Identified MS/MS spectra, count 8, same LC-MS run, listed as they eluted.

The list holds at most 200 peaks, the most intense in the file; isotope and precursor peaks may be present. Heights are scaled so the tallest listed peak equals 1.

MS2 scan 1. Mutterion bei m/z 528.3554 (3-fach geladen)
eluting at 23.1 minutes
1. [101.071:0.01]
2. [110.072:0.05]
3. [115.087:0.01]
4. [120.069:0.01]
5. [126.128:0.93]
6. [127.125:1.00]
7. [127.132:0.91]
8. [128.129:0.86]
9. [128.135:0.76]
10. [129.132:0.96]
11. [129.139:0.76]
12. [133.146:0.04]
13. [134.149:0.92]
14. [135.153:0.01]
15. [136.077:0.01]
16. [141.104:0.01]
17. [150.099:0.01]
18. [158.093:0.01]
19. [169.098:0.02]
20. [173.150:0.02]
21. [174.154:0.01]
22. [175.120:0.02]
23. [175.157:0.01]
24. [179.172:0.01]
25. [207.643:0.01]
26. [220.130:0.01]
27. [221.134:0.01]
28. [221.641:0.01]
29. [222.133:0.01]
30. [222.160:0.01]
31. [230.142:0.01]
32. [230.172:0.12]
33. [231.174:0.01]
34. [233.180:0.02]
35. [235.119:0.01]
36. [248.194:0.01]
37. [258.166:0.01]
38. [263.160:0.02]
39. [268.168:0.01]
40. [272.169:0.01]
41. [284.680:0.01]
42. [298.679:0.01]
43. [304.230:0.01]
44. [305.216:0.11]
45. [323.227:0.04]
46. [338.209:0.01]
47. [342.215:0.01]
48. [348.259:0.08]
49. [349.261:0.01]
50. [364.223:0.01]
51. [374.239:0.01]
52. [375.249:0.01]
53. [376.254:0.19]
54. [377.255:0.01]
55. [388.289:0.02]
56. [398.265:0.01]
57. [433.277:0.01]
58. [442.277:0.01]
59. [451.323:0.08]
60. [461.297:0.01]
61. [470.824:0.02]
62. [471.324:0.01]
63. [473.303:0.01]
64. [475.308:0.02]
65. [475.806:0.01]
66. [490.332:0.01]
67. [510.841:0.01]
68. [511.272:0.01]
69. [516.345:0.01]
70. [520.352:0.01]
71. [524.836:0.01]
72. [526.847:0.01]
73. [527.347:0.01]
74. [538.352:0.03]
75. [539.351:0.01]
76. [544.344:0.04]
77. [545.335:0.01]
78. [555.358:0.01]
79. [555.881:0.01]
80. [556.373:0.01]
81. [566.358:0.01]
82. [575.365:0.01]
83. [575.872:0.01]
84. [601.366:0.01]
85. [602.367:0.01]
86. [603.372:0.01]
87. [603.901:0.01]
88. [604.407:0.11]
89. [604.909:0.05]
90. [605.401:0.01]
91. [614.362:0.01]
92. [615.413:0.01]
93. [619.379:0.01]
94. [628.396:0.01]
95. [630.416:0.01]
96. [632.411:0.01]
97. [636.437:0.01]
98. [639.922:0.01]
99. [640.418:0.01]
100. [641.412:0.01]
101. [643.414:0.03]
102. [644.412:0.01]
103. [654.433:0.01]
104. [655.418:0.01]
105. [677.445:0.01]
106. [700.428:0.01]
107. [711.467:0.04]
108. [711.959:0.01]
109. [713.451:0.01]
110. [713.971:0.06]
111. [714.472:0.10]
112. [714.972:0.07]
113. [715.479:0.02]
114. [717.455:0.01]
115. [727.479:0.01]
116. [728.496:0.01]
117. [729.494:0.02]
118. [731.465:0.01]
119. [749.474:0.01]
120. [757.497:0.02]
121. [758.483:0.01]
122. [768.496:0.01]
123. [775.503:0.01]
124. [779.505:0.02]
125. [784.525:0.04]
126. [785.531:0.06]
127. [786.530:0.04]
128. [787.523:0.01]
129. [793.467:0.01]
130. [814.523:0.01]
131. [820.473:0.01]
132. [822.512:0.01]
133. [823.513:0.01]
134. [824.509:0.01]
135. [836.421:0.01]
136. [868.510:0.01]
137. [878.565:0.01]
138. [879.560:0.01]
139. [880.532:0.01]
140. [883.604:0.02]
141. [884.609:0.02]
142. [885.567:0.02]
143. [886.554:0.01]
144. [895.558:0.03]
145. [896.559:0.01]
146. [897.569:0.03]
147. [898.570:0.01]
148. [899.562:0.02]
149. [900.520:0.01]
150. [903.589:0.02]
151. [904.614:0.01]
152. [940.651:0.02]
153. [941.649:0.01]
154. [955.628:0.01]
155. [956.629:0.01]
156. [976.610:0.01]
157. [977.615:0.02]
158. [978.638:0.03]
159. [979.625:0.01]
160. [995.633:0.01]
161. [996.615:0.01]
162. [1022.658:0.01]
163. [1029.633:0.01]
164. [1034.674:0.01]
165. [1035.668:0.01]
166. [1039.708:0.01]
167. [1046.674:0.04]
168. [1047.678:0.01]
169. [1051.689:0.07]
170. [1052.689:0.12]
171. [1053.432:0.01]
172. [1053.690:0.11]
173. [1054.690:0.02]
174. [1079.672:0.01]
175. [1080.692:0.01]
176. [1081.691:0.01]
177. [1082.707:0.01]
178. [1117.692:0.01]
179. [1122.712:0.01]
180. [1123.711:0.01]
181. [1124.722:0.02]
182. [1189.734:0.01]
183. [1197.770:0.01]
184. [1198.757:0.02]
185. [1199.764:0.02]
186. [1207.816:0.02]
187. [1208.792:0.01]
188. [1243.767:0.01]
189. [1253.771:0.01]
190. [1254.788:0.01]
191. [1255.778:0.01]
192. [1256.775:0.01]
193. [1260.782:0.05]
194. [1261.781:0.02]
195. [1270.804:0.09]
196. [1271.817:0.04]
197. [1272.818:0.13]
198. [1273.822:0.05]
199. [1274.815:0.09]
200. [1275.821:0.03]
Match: (+304.21)-APAVGK(+304.21)K(+304.21) [99%]
Ion assignments:
126.128 → reporter ion
127.125 → reporter ion
127.132 → reporter ion
128.129 → reporter ion
128.135 → reporter ion
129.132 → reporter ion
129.139 → reporter ion
133.146 → reporter ion
134.149 → reporter ion
135.153 → reporter ion
268.168 → PAV internal
305.216 → tag ion
348.259 → a1+
349.261 → a1+ M+1
376.254 → b1+
377.255 → b1+ M+1
451.323 → y1+
470.824 → y3++
471.324 → y3++ M+1
473.303 → b2+
516.345 → a3+
520.352 → y4++
544.344 → b3+
555.881 → y5++
604.407 → y6++
604.909 → y6++ M+1
615.413 → a4+
643.414 → b4+
644.412 → b4+ M+1
700.428 → b5+
757.497 → PAVGK(+304.21) internal
940.651 → y3+
941.649 → y3+ M+1
1039.708 → y4+
1207.816 → y6+

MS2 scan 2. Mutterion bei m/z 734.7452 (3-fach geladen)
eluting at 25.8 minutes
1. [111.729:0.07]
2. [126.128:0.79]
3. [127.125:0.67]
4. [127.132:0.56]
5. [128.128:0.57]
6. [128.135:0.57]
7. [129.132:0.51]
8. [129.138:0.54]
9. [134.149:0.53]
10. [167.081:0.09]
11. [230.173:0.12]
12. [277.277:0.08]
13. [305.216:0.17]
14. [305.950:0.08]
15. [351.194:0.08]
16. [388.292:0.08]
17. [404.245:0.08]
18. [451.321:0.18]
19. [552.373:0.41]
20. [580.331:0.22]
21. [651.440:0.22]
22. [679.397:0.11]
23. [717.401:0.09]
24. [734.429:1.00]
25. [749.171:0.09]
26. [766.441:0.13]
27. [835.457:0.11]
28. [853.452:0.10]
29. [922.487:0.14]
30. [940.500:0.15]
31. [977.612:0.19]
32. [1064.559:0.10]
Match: (+304.21)-TSSVSSSPSTPTQVTK(+304.21) [99%]
Ion assignments:
126.128 → reporter ion
127.125 → reporter ion
127.132 → reporter ion
128.128 → reporter ion
128.135 → reporter ion
129.132 → reporter ion
129.138 → reporter ion
134.149 → reporter ion
305.216 → tag ion
451.321 → y1+
552.373 → y2+
580.331 → b3+
651.440 → y3+
679.397 → b4+
766.441 → b5+
835.457 → b6-H2O+
853.452 → b6+
922.487 → b7-H2O+
940.500 → b7+
977.612 → y6+

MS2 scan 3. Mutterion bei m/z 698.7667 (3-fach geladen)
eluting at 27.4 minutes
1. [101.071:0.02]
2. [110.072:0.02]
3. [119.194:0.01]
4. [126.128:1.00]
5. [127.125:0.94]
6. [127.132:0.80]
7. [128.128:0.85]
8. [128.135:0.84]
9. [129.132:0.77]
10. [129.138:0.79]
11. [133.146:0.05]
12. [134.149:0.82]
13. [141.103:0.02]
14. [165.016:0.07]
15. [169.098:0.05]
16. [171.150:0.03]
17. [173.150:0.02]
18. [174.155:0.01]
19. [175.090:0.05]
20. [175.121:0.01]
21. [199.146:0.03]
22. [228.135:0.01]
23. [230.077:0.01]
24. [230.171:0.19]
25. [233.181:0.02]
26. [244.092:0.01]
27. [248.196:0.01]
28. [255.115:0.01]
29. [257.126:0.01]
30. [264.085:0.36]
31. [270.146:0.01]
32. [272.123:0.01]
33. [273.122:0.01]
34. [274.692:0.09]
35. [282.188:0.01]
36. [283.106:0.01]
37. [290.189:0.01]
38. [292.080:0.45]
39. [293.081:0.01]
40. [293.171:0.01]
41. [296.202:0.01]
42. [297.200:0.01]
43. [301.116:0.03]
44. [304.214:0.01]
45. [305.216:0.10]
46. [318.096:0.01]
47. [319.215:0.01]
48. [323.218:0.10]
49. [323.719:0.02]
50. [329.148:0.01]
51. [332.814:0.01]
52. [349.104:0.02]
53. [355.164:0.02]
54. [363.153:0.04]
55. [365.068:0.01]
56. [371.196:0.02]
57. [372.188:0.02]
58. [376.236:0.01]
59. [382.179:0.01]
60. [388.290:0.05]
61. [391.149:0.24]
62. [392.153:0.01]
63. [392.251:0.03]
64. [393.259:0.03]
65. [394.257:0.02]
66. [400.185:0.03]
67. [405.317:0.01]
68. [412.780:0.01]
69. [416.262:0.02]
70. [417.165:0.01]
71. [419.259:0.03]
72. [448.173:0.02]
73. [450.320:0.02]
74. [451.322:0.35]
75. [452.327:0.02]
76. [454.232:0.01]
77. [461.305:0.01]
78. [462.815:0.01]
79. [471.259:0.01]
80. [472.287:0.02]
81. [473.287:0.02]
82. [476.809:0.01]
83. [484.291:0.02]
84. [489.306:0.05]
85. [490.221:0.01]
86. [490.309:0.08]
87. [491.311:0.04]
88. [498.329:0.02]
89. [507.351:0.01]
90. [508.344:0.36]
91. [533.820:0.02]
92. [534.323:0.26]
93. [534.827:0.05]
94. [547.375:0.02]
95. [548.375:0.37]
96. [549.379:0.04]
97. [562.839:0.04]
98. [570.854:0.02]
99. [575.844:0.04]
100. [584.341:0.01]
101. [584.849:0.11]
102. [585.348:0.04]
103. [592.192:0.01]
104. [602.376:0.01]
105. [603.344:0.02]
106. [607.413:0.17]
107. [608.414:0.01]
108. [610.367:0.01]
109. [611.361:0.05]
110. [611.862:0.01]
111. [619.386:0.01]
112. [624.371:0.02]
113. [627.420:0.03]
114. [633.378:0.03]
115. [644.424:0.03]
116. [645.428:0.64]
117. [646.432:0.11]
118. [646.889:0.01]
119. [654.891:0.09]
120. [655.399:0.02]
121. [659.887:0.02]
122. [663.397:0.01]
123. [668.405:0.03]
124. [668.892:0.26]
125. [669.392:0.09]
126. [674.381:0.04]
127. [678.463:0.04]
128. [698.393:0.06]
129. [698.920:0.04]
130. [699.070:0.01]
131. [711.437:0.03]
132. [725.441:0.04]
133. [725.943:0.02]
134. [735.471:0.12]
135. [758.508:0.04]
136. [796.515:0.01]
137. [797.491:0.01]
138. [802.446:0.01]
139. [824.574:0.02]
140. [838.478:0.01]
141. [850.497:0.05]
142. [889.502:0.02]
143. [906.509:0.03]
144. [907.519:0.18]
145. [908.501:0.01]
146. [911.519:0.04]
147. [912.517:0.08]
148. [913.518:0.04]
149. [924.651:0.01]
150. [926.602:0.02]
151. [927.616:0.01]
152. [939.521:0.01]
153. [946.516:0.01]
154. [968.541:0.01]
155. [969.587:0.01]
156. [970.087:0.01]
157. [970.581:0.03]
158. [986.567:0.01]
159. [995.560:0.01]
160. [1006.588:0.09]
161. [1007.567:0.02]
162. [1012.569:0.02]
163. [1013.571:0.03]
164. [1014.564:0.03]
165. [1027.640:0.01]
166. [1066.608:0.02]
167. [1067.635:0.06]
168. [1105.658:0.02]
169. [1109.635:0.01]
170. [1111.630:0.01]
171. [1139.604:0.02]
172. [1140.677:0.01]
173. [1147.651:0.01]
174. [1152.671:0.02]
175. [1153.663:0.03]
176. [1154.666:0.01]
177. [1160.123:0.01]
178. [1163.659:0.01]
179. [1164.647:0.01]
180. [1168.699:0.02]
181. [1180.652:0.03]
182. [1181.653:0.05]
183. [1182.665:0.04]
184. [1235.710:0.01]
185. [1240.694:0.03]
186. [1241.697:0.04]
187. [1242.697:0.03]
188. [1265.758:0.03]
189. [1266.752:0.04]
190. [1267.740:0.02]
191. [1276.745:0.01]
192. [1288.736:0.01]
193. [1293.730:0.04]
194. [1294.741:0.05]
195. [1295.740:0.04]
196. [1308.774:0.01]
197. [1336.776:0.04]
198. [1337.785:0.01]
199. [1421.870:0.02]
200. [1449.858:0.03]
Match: (+304.21)-SK(+304.21)QDTPALPPK(+304.21) [99%]
Ion assignments:
101.071 → Q immonium
126.128 → reporter ion
127.125 → reporter ion
127.132 → reporter ion
128.128 → reporter ion
128.135 → reporter ion
129.132 → reporter ion
129.138 → reporter ion
133.146 → reporter ion
134.149 → reporter ion
270.146 → TPA internal
274.692 → y2++
305.216 → tag ion
323.218 → y3++
323.719 → y3++ M+1
392.251 → b1+
412.780 → b2++
451.322 → y1+
452.327 → y1+ M+1
476.809 → b3++
534.323 → b4++
534.827 → b4++ M+1
548.375 → y2+
549.379 → y2+ M+1
562.839 → y8-H2O++
575.844 → b5-H2O++
584.849 → b5++
585.348 → b5++ M+1
624.371 → b6-H2O++
627.420 → y3-H2O+
633.378 → b6++
645.428 → y3+
646.432 → y3+ M+1
659.887 → b7-H2O++
668.892 → b7++
669.392 → b7++ M+1
725.441 → b8++
725.943 → b8++ M+1
758.508 → y4+
926.602 → y6+
1027.640 → y7+
1067.635 → b4+
1168.699 → b5+
1265.758 → b6+
1266.752 → b6+ M+1
1336.776 → b7+
1337.785 → b7+ M+1
1421.870 → a8+
1449.858 → b8+

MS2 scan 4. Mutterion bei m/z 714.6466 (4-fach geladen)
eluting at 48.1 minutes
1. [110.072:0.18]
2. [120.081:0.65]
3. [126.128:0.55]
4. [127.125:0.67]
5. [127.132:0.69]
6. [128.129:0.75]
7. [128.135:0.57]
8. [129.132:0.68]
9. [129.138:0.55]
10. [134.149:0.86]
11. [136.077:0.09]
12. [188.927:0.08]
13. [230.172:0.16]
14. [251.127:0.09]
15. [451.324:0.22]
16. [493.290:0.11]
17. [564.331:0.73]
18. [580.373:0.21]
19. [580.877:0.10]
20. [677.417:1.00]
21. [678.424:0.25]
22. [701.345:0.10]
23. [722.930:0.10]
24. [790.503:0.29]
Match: (+304.21)-STAIIFDDDEGDLFK(+304.21)EK(+304.21) [90%]
Ion assignments:
120.081 → F immonium
126.128 → reporter ion
127.125 → reporter ion
127.132 → reporter ion
128.129 → reporter ion
128.135 → reporter ion
129.132 → reporter ion
129.138 → reporter ion
134.149 → reporter ion
451.324 → y1+
493.290 → b2+
564.331 → b3+
580.373 → y2+
677.417 → b4+
678.424 → b4+ M+1
722.930 → y7++
790.503 → b5+

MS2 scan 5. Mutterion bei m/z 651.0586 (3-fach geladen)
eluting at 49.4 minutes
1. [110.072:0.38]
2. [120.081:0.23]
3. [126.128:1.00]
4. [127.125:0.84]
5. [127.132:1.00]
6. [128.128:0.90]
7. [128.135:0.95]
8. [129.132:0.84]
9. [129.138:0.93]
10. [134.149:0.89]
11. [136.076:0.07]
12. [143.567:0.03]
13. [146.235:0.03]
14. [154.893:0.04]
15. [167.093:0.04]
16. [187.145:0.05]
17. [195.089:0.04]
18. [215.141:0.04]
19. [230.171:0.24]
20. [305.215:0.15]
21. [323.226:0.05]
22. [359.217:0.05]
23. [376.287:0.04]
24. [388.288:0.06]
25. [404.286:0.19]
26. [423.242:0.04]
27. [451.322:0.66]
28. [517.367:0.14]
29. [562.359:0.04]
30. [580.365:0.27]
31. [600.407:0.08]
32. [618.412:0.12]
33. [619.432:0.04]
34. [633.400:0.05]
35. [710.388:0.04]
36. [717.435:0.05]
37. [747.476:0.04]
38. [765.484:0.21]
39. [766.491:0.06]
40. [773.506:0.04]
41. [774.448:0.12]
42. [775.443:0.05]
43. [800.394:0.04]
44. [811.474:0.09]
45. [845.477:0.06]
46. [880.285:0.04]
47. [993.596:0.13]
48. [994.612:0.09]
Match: (+304.21)-VITFIDLAGHEK(+304.21) [99%]
Ion assignments:
110.072 → H immonium
120.081 → F immonium
126.128 → reporter ion
127.125 → reporter ion
127.132 → reporter ion
128.128 → reporter ion
128.135 → reporter ion
129.132 → reporter ion
129.138 → reporter ion
134.149 → reporter ion
167.093 → GH-CO internal
187.145 → IT-CO internal
195.089 → GH internal
215.141 → IT internal
305.215 → tag ion
359.217 → y3++
376.287 → a1+
404.286 → b1+
423.242 → y5++
451.322 → y1+
517.367 → b2+
562.359 → y2-H2O+
580.365 → y2+
600.407 → b3-H2O+
618.412 → b3+
717.435 → y3+
747.476 → b4-H2O+
765.484 → b4+
766.491 → b4+ M+1
774.448 → y4+
845.477 → y5+
993.596 → b6+

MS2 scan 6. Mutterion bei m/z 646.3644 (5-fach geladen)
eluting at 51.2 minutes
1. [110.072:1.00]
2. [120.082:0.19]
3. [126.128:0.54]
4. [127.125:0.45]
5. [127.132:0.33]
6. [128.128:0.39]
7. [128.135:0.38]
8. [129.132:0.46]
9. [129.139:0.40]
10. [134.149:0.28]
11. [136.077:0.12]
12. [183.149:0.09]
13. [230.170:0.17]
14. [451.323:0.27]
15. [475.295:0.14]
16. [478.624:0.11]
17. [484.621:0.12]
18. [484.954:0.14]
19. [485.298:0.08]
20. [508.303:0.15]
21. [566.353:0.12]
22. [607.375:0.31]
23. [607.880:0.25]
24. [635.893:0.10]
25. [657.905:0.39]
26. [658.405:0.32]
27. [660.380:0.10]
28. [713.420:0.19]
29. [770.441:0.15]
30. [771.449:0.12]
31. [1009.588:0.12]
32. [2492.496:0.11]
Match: (+304.21)-K(+304.21)LTFDTHALVQDLETHGFDK(+304.21) [90%]
Ion assignments:
110.072 → H immonium
120.082 → F immonium
126.128 → reporter ion
127.125 → reporter ion
127.132 → reporter ion
128.128 → reporter ion
128.135 → reporter ion
129.132 → reporter ion
129.139 → reporter ion
134.149 → reporter ion
451.323 → y1+
484.621 → b7+++
484.954 → b7+++ M+1
508.303 → b8+++
566.353 → y2+
607.375 → b5++
607.880 → b5++ M+1
657.905 → b6++
658.405 → b6++ M+1
713.420 → y3+
770.441 → y4+
771.449 → y4+ M+1

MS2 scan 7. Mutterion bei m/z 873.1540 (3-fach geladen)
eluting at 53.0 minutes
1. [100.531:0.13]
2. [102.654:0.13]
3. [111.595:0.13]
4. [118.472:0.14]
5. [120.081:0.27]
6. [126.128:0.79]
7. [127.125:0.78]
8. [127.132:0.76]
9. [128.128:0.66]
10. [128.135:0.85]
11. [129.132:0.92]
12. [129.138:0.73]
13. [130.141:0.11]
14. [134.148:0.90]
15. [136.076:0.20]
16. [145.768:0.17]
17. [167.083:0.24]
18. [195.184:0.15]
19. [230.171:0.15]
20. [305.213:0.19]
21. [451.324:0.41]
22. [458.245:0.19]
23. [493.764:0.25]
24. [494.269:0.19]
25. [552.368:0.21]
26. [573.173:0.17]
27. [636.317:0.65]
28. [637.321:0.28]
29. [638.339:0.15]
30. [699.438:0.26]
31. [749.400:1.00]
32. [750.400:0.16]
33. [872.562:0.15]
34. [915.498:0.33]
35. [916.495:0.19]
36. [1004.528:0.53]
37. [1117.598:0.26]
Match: (+304.21)-ESDLPSAILQTSGVSEFTK(+304.21) [90%]
Ion assignments:
120.081 → F immonium
126.128 → reporter ion
127.125 → reporter ion
127.132 → reporter ion
128.128 → reporter ion
128.135 → reporter ion
129.132 → reporter ion
129.138 → reporter ion
130.141 → reporter ion
134.148 → reporter ion
305.213 → tag ion
451.324 → y1+
552.368 → y2+
636.317 → b3+
637.321 → b3+ M+1
699.438 → y3+
749.400 → b4+
750.400 → b4+ M+1
915.498 → y5+
916.495 → y5+ M+1
1004.528 → b7+
1117.598 → b8+

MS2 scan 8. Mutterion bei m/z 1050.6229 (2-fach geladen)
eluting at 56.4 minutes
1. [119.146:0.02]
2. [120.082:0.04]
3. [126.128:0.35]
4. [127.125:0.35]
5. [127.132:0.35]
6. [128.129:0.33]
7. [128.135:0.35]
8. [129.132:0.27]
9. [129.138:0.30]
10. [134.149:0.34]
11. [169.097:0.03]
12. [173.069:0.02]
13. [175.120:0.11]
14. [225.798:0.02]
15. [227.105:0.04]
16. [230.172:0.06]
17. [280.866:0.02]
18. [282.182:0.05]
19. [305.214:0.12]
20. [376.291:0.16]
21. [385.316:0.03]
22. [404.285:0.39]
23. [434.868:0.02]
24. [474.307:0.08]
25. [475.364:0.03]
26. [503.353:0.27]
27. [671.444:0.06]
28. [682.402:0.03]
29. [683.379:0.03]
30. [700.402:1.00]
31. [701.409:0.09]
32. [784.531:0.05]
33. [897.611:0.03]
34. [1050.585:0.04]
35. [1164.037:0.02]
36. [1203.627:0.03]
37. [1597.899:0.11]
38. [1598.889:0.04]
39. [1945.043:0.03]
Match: (+304.21)-VVPALITLSSDPEISVR [99%]
Ion assignments:
126.128 → reporter ion
127.125 → reporter ion
127.132 → reporter ion
128.129 → reporter ion
128.135 → reporter ion
129.132 → reporter ion
129.138 → reporter ion
134.149 → reporter ion
169.097 → PA internal
175.120 → y1+
227.105 → PE internal
282.182 → PAL internal
305.214 → tag ion
376.291 → a1+
404.285 → b1+
474.307 → y4+
475.364 → a2+
503.353 → b2+
671.444 → b4+
683.379 → y6-NH3+
700.402 → y6+
701.409 → y6+ M+1
784.531 → b5+
897.611 → b6+
1203.627 → y11+
1597.899 → y15+
1598.889 → y15+ M+1

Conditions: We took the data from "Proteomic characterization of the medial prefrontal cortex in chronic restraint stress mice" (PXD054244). This sample is of Mus musculus origin. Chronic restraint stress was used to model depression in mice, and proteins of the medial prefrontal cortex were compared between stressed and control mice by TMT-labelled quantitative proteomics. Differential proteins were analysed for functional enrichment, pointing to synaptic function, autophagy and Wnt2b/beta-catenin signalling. Sample details: material: medial prefrontal cortex. The proteins underwent trypsin digestion. Instrument | Orbitrap Fusion Lumos.